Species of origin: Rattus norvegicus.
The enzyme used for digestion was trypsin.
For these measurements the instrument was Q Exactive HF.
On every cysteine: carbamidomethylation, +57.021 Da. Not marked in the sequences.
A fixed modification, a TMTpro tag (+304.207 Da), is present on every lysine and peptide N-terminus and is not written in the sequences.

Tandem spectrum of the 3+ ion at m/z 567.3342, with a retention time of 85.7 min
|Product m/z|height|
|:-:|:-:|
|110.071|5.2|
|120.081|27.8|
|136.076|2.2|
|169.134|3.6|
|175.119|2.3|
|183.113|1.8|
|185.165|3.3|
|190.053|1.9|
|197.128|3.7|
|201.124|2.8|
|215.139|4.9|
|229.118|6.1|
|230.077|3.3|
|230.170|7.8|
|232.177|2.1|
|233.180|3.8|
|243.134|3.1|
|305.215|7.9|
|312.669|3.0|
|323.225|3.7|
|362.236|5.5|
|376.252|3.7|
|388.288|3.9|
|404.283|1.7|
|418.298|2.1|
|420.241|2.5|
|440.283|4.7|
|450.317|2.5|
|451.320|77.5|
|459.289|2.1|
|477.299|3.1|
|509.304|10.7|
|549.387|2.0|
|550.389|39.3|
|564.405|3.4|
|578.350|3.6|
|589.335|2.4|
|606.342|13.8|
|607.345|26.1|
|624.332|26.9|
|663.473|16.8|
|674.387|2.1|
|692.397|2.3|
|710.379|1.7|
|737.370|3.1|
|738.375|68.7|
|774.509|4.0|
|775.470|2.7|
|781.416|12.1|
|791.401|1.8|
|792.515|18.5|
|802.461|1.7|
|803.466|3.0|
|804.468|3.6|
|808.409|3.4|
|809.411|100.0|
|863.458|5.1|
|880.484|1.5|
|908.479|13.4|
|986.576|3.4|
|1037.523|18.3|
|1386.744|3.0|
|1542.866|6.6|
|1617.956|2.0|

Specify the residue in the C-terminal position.
K, that is, lysine.

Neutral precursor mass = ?
The value is 1698.981 Da, the product of (m/z − 1.00728) and 3.

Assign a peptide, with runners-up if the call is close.
GFDNAVELVK
Probability correct: 99%
Not ruled out: none in contention

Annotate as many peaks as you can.
m/z 120.081: immonium F
m/z 201.124: internal VE-CO
m/z 215.139: internal EL-CO
m/z 229.118: internal VE
m/z 230.077: internal DN
m/z 243.134: internal EL
m/z 305.215: intact tag
m/z 362.236: b1
m/z 451.320: y1
m/z 509.304: b2
m/z 550.389: y2
m/z 624.332: b3
m/z 663.473: y3
m/z 710.379: a4
m/z 738.375: b4
m/z 774.509: y4-H2O
m/z 781.416: a5
m/z 791.401: b5-H2O
m/z 792.515: y4
m/z 809.411: b5
m/z 880.484: a6
m/z 908.479: b6
m/z 1037.523: b7

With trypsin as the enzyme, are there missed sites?
It has none.

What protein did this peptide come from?
FYVE, RhoGEF and PH domain-containing protein 4 (Fgd4, O88387), residues 305 to 314.

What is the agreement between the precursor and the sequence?
+0.4 ppm, based on a calculated m/z of 567.3340.